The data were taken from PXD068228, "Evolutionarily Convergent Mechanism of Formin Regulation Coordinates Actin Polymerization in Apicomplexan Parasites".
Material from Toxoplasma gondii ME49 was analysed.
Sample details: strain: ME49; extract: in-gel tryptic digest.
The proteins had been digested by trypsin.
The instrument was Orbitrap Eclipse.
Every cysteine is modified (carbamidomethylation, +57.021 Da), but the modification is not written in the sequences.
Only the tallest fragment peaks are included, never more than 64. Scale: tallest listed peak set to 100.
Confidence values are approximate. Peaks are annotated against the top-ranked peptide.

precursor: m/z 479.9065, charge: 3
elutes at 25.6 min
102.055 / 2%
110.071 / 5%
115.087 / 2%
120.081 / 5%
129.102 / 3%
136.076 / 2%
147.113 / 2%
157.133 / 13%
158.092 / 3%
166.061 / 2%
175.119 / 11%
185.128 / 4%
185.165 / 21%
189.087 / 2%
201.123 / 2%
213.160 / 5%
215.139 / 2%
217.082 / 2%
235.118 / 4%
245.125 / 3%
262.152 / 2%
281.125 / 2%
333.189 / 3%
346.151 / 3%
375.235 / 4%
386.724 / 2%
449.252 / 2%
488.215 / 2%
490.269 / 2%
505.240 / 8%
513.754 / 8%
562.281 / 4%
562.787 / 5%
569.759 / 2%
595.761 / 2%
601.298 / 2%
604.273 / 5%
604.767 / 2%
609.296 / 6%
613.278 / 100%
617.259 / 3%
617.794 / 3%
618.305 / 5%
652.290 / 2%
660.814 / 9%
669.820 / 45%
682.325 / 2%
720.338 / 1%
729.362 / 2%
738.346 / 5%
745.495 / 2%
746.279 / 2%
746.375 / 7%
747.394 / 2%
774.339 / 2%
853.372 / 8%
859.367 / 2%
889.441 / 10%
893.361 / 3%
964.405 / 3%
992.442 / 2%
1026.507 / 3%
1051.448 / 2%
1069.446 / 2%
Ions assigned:
mz,ion
175.119,y1
262.152,y2
333.189,y3
609.296,y5
738.346,y6
853.372,y7
505.240,y8(2+)
569.759,y9(2+)
613.278,y10(2+)
669.820,y11(2+)
213.160,b2
158.092,y1-NH3
245.125,y2-NH3
720.338,y6-H2O
992.442,y8-NH3
604.273,y10-H2O(2+)
604.767,y10-NH3(2+)
660.814,y11-H2O(2+)
185.165,a2
189.087,internal SE-CO
201.123,internal LS
217.082,internal SE
488.215,internal SERD
102.055,imm E
120.081,imm F
Assignment: VLSERDEEFASR
Posterior probability: 0.99
Modified residues: none; Mass error: +5.6 ppm; Matched intensity: 66%; Backbone bonds with an ion: 10 of 11; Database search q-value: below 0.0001; Protein: C3H1-type domain-containing protein (TGME49_247450, A0A125YQ84); Residues: 217-228; Order not shown by the fragments: E8-F9